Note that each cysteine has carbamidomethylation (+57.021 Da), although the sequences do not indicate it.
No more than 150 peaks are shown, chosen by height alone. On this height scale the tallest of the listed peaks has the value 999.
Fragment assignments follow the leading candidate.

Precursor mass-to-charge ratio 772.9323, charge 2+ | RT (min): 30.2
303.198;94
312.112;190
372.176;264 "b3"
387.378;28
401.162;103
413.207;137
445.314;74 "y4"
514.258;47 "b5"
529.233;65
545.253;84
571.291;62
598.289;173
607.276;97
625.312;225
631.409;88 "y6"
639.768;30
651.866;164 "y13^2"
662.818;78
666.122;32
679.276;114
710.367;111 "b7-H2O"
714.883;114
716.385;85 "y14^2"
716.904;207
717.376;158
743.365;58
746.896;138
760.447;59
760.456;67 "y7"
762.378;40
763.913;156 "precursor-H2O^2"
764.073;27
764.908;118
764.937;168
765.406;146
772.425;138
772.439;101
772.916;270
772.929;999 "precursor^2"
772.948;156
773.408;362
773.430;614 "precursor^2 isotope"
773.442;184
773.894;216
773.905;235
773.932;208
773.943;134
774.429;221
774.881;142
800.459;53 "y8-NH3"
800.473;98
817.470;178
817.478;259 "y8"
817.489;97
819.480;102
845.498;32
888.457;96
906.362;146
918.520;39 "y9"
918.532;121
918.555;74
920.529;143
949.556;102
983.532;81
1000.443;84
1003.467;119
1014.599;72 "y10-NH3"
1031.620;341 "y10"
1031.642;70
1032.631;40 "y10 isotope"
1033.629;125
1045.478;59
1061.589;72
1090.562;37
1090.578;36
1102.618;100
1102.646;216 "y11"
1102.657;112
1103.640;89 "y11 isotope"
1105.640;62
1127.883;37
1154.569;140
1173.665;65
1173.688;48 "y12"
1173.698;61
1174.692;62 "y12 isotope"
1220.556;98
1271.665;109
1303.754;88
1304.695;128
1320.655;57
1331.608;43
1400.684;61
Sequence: IEEAALTGESVAVKK
Confidence: 99%
Not ruled out: n/a
Modified residues: none
Elemental formula: C67H117N17O24
Bonds covered: 10 of 14
From protein: Potassium-transporting ATPase ATP-binding subunit (NEF87_001576, A0ABY6HPD0)
Neutral mass: 1543.850 Da

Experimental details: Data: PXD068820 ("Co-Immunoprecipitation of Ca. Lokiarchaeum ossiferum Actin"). The biological material was derived from Candidatus Lokiarchaeum ossiferum. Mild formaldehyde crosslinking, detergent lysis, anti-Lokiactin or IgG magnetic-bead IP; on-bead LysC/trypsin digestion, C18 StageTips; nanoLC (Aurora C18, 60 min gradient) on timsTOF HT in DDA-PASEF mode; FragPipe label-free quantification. The protein sample was treated with trypsin for digestion. Instrument of acquisition: timsTOF HT.